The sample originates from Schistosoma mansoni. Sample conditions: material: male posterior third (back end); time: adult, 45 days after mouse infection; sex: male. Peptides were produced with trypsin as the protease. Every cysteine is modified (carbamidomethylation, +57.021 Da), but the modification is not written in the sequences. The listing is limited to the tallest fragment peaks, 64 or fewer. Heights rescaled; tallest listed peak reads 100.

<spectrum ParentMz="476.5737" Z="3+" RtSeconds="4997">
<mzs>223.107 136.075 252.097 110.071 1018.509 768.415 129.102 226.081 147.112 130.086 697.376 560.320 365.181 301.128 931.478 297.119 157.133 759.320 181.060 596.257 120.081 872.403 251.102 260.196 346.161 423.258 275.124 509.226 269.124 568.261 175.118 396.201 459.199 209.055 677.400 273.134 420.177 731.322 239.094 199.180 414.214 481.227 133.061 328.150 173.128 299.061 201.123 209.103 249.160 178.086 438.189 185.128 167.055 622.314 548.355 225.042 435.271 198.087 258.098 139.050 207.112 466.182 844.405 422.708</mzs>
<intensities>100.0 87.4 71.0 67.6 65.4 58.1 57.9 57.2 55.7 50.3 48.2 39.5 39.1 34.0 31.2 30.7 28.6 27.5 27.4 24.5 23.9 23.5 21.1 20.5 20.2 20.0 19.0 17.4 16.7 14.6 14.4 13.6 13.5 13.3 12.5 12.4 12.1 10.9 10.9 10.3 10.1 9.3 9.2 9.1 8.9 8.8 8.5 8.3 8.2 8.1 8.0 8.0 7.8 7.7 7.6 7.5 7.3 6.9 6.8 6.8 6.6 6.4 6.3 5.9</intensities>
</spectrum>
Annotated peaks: 147.112 -> y1; 260.196 -> y2; 423.258 -> y3; 560.320 -> y4; 697.376 -> y5; 768.415 -> y6; 931.478 -> y7; 1018.509 -> y8; 226.081 -> b2; 297.119 -> b3; 129.102 -> y1-H2O; 130.086 -> y1-NH3; 209.055 -> b2-NH3; 198.087 -> a2; 269.124 -> a3; 157.133 -> int. AL-CO; 173.128 -> int. LS-CO; 185.128 -> int. AL; 201.123 -> int. LS; 209.103 -> int. AH; 223.107 -> int. SY-CO; 251.102 -> int. SY; 273.134 -> int. HY-CO; 275.124 -> int. HH; 301.128 -> int. HY; 346.161 -> int. AHH; 414.214 -> int. HYL; 438.189 -> int. HHY; 459.199 -> int. SYAH; 509.226 -> int. YAHH; 110.071 -> H immonium; 136.075 -> Y immonium
Potential peptides:
1) (pyro)-QNALSYAHHYLK (prob. 0.99)
Modifications: cyclisation to pyroglutamate on the N-terminus; Calculated monoisotopic mass: 1426.6993 Da; Mass error: -0.1 ppm; Share of listed intensity explained: 69%; Organism: Schistosoma mansoni; Stretches of unproven order: Q1-N2